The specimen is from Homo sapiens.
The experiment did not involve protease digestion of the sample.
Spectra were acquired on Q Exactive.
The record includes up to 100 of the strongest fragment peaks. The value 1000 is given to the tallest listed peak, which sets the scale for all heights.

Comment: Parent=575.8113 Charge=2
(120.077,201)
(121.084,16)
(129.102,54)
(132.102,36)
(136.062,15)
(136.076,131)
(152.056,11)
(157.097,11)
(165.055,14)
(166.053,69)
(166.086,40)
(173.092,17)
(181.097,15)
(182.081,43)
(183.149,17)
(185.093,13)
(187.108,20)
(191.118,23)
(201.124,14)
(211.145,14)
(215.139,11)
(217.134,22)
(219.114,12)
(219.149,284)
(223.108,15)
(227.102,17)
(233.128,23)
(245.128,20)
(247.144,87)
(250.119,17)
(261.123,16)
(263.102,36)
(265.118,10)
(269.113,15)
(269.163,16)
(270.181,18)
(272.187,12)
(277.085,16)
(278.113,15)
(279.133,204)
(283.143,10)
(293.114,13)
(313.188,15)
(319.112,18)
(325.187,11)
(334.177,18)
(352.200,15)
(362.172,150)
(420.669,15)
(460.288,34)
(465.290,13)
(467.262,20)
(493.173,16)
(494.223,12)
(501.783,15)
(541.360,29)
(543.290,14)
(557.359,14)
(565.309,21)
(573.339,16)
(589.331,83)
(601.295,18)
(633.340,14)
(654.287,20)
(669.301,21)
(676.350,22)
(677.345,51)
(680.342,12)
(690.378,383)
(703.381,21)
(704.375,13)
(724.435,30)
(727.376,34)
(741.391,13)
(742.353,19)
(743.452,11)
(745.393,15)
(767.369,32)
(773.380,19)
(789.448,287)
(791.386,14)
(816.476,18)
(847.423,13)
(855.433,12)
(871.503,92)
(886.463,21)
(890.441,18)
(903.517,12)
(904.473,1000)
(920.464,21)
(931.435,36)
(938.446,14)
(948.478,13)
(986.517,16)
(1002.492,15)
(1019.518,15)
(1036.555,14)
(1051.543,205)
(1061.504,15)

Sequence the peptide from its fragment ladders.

At charge 2+, a precursor m/z of 575.8113 gives a neutral mass of 1149.608 Da.

y series, read from the C-terminus, beginning at water plus a proton (19.018):
y1 132.102: +113.084 = L/I
y? 460.288: +328.186 = a gap of unknown composition
y? 589.331: +129.043 = E
y? 690.378: +101.047 = T
y? 789.448: +99.070 = V
y? 904.473: +115.025 = D
y? 1051.543: +147.070 = F
How far from the last y ion to MH+? 99.07 = V

b series, read from the N-terminus, beginning at a proton (1.007):
b2 247.144: +246.137 = perhaps F + V (order unknown)
b3 362.172: +115.028 = D
b? 948.478: +586.306 = a gap of unknown composition
b? 1019.518: +71.040 = A
Between the last b ion and the whole peptide (MH+ - H2O): 113.09 = L/I

From b 948.478, y 460.288 and the neutral mass: 257.14 = perhaps E + K, or R + T (order unknown)

Combined: VFDVTE<257.14>AL. These steps give only the mass of each gap. Mass does not tell L from I, so L stands for either.

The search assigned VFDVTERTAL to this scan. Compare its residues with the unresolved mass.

RT accounts for the 257.14 gap (calc. 257.149).
The peptide's calculated mass is 1149.603 Da.

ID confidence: high
Peak labels: {"y(8)": 904.473, "y(6)": 690.378, "y(7)": 789.448, "a(2)": 219.149, "y(9)": 1051.543, "b(3)": 362.172, "b(2)": 247.144, "y(5)": 589.331, "internal FD": 263.102, "y(1)": 132.102, "y(4)": 460.288, "y(8)-H2O": 886.463, "a(3)": 334.177, "internal TA": 173.092, "b(9)-NH3": 1002.492, "b(9)": 1019.518, "internal VT": 201.124, "b(8)": 948.478}